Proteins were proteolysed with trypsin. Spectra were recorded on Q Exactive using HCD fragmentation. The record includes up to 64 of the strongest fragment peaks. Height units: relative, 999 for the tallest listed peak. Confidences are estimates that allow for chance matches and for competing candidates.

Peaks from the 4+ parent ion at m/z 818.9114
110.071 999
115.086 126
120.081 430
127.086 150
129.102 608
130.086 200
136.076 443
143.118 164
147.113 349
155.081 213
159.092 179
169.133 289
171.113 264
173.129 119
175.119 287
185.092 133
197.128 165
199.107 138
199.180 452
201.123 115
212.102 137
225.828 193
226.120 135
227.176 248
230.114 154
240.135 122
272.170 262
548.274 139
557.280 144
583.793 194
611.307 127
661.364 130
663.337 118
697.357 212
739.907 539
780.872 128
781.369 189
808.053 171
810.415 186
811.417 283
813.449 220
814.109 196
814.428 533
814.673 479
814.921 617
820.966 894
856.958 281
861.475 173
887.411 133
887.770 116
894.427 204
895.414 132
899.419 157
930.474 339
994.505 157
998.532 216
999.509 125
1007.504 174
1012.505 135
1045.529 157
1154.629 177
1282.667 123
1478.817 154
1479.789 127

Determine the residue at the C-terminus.
R = arginine.

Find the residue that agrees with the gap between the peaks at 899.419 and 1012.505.
A gap of 113.086 fits leucine or isoleucine (L/I), residue mass 113.084.

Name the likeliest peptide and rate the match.
TPVANQSSNLTATQM[+15.9949]SFPVQGVHTVAQTVSR, 99%

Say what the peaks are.
Imm-H: 110.07
y14^2: 739.91
Imm-F: 120.08
y17^2: 930.47
y1: 175.12
y16^2: 856.96
a2: 171.11
y15^2: 813.45
y9: 998.53
y11: 1154.63
y8: 861.48
y18^2: 994.51
b9: 899.42
y14: 1478.82
b2: 199.11
b10: 1012.51
y6: 661.36
b6: 611.31
y12: 1282.67
y18^3: 663.34

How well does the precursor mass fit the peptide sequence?
The calculated value is m/z 818.9137, and the resulting error is -2.8 ppm.

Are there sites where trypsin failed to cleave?
None.

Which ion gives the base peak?
The signal at m/z 110.071 is annotated Imm-H: the immonium ion of histidine.